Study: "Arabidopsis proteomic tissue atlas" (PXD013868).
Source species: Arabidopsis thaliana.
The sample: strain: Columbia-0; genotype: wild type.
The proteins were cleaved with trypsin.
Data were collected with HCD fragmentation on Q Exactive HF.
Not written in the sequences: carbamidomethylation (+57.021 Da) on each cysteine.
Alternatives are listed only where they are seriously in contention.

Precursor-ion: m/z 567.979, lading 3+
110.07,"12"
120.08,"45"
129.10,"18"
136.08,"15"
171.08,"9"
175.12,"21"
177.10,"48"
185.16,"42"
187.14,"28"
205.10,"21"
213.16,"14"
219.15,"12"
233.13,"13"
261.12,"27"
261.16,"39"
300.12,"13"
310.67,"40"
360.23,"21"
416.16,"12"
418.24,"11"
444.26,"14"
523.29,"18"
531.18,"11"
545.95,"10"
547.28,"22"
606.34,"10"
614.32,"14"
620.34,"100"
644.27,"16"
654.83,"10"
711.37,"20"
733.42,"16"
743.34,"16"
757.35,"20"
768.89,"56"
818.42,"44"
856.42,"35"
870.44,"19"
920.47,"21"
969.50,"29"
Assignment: VLDYHDLLLPYVNK (0.99)
Modifications: none; Molecular formula: C81H124N18O22; Calculated mass: 1700.9138 Da; Share of listed intensity explained: 48%; Residues whose order the peaks leave open: V1-L2, D3-Y4, H5-D6, Y11-V12, N13-K14
Peak assignments:
| m/z | ion |
|---|---|
| 261.16 | y2 |
| 523.29 | y4 |
| 620.34 | y5 |
| 310.67 | y5++ |
| 733.42 | y6 |
| 606.34 | y10++ |
| 213.16 | b2 |
| 743.34 | b6 |
| 856.42 | b7 |
| 969.50 | b8 |
| 129.10 | y1-H2O |
| 185.16 | a2 |
| 233.13 | int. PY-CO |
| 261.12 | int. PY |
| 416.16 | int. DYH |
| 531.18 | int. DYHD |
| 110.07 | imm. H |
| 136.08 | imm. Y |